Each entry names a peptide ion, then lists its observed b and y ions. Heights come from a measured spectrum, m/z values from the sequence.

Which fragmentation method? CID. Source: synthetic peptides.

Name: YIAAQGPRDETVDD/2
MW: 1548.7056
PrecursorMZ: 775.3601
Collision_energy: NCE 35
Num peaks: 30
249.072 160 y(2)
277.155 90 b(2)
348.192 140 b(3)
419.229 70 b(4)
449.188 40 y(4)
473.709 20 y(8)++
486.749 20 b(9)++
502.220 20 y(9)++
547.287 140 b(5)
551.270 30 b(10)++
566.249 40 y(10)++
578.230 60 y(5)
601.794 230 b(11)++
604.309 80 b(6)
637.286 140 y(12)++
651.328 350 b(12)++
693.257 100 y(6)
693.828 50 y(13)++
701.362 40 b(7)
708.841 999 b(13)++
849.358 20 y(7)
857.463 40 b(8)
946.411 160 y(8)
972.490 40 b(9)
1003.433 460 y(9)
1101.532 120 b(10)
1131.491 160 y(10)
1202.580 300 b(11)
1273.566 220 y(12)
1301.648 120 b(12)

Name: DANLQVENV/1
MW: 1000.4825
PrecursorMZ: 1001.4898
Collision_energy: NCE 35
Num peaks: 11
301.114 42 b(3)
414.198 260 b(4)
460.240 62 y(4)
542.257 354 b(5)
588.299 229 y(5)
641.325 999 b(6)
701.383 198 y(6)
770.368 812 b(7)
815.426 125 y(7)
884.411 791 b(8)
886.463 62 y(8)

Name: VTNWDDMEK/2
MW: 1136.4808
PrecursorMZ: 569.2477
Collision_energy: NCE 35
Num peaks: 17
201.123 180 b(2)
276.155 30 y(2)
315.166 50 b(3)
407.196 80 y(3)
412.168 10 y(6)++
469.190 340 y(7)++
501.246 80 b(4)
519.714 240 y(8)++
522.223 110 y(4)
616.273 50 b(5)
637.250 340 y(5)
731.299 40 b(6)
823.329 400 y(6)
862.340 20 b(7)
937.372 999 y(7)
991.383 40 b(8)
1038.420 150 y(8)

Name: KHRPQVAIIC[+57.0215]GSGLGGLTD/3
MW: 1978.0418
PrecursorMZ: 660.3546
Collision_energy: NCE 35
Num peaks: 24
235.092 80 y(2)
373.725 10 b(6)++
409.243 20 b(7)++
462.219 20 y(5)
465.785 70 b(8)++
522.327 80 b(9)++
575.304 20 y(6)
602.343 80 b(10)++
630.853 30 b(11)++
632.325 120 y(7)
647.374 10 b(5)
674.369 40 b(12)++
702.880 50 b(13)++
759.422 230 b(14)++
776.378 20 y(9)
787.933 110 b(15)++
816.444 300 b(16)++
817.479 110 b(7)
872.986 999 b(17)++
923.509 90 b(18)++
925.981 10 y(18)++
930.563 10 b(8)
936.409 30 y(10)
1049.493 20 y(11)

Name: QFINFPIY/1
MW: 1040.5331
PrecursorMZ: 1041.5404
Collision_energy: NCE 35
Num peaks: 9
389.218 49 b(3)
392.218 487 y(3)
503.261 97 b(4)
539.286 268 y(4)
650.330 999 b(5)
653.329 195 y(5)
747.382 73 b(6)
766.413 97 y(6)
860.466 536 b(7)

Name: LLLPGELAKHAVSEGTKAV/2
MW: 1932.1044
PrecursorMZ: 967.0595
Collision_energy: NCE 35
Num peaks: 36
340.259 30 b(3)
468.300 40 b(9)++
475.287 60 y(5)
494.334 20 b(5)
604.330 20 y(6)
623.376 40 b(6)
655.875 30 y(13)++
691.362 150 y(7)
729.919 230 b(14)++
736.460 50 b(7)
748.907 20 y(15)++
758.430 10 b(15)++
790.430 90 y(8)
797.433 999 y(16)++
807.497 30 b(8)
808.954 50 b(16)++
853.975 519 y(17)++
861.468 90 y(9)
873.001 340 b(17)++
908.520 589 b(18)++
910.517 90 y(18)++
935.592 180 b(9)
998.527 180 y(10)
1072.651 10 b(10)
1126.621 120 y(11)
1143.688 80 b(11)
1197.659 80 y(12)
1242.757 220 b(12)
1310.743 60 y(13)
1329.789 40 b(13)
1439.785 30 y(14)
1458.832 120 b(14)
1496.807 20 y(15)
1515.853 20 b(15)
1593.859 170 y(16)
1616.901 50 b(16)